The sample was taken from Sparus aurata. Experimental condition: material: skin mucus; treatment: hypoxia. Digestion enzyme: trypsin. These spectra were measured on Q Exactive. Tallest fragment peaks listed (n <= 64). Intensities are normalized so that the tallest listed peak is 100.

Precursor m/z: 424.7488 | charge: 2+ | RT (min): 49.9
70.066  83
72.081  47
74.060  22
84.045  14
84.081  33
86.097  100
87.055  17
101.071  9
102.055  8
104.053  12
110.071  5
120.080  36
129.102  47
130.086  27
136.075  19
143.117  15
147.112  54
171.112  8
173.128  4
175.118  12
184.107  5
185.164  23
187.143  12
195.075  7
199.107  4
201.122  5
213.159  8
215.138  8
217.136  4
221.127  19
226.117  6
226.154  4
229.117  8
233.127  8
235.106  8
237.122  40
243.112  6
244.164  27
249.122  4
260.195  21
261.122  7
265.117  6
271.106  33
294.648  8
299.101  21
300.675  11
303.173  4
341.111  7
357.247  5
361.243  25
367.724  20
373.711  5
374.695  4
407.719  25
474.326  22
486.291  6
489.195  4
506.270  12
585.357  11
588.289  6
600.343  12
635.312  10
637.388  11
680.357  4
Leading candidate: NPYITLK 99%
Modified residues: none | Error: +3.2 ppm | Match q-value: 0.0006 | From protein: dipeptidyl-peptidase IV (DPP9, A0A671VDL2) | Position in protein: 376-382 | Organism: Sparus aurata
Fragment ions:
70.066  83 imm P
72.081  47 none
74.060  22 imm T
84.045  14 none
84.081  33 imm K-NH3
86.097  100 imm L/I
87.055  17 a1
101.071  9 none
102.055  8 none
104.053  12 none
110.071  5 none
120.080  36 none
129.102  47 y1-H2O
130.086  27 y1-NH3
136.075  19 imm Y
143.117  15 none
147.112  54 y1
171.112  8 none
173.128  4 none
175.118  12 none
184.107  5 a2
185.164  23 none
187.143  12 none
195.075  7 b2-NH3
199.107  4 none
201.122  5 none
213.159  8 none
215.138  8 none
217.136  4 none
221.127  19 none
226.117  6 none
226.154  4 none
229.117  8 none
233.127  8 none
235.106  8 none
237.122  40 none
243.112  6 none
244.164  27 none
249.122  4 none
260.195  21 y2
261.122  7 none
265.117  6 none
271.106  33 none
294.648  8 none
299.101  21 none
300.675  11 none
303.173  4 none
341.111  7 none
357.247  5 none
361.243  25 y3
367.724  20 y6^2
373.711  5 none
374.695  4 none
407.719  25 none
474.326  22 y4
486.291  6 none
489.195  4 none
506.270  12 none
585.357  11 none
588.289  6 none
600.343  12 none
635.312  10 none
637.388  11 y5
680.357  4 none